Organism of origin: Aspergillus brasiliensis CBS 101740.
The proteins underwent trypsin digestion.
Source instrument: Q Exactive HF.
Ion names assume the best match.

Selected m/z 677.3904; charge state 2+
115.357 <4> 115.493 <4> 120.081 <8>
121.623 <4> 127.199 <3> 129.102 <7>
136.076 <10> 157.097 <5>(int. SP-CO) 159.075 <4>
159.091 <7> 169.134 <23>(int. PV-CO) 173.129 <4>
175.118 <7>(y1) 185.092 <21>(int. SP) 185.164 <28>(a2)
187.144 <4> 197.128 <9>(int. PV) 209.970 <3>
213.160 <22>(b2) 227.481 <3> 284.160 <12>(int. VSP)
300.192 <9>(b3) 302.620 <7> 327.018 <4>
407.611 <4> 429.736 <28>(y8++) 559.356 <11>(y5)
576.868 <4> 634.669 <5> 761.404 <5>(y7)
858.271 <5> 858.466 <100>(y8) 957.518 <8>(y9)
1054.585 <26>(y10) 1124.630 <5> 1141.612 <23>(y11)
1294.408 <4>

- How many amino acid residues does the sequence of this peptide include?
  The peptide is 13 residues long.

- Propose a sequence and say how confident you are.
  * LVSPVPSDIAISR (confidence 0.99)

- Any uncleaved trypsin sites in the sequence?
  The peptide contains none.

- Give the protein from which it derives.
  C-1-tetrahydrofolate synthase, cytoplasmic (ASPBRDRAFT_116680, A0A1L9UVK4), residues 307 to 319.

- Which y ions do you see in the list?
  y1, y5, y7, y8, y9, y10 and y11.